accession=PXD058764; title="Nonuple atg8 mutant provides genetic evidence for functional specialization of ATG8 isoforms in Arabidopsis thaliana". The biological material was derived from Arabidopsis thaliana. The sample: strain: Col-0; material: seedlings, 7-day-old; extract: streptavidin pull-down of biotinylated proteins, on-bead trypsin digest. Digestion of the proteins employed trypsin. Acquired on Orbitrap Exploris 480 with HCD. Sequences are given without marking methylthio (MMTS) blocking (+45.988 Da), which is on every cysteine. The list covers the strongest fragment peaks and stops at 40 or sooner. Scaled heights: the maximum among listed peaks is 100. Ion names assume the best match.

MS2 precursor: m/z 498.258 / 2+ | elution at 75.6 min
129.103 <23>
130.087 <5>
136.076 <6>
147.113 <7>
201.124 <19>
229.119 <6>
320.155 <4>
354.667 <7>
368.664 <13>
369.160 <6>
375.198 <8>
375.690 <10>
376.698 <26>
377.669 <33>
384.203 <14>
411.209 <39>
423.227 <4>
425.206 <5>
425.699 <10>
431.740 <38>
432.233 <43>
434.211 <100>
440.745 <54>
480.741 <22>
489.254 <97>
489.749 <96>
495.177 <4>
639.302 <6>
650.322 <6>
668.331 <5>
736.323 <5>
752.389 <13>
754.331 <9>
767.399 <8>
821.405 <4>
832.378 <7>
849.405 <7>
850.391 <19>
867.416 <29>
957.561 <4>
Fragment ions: 147.113 [y1]; 668.331 [y5]; 767.399 [y6]; 384.203 [y6++]; 440.745 [y7++]; 229.119 [b2]; 495.177 [b4]; 736.323 [b6]; 849.405 [b7]; 129.103 [y1-H2O]; 130.087 [y1-NH3]; 650.322 [y5-H2O]; 375.198 [y6-H2O++]; 375.690 [y6-NH3++]; 431.740 [y7-H2O++]; 432.233 [y7-NH3++]; 832.378 [b7-NH3]; 201.124 [a2]; 821.405 [a7]; 489.254 [parent-H2O++]; 489.749 [parent-NH3++]
Sequences that fit: {"DIVELQLK and a calcium ion in place of two protons (+37.947 Da), position not fixed by the fragments": "probable, 90%"}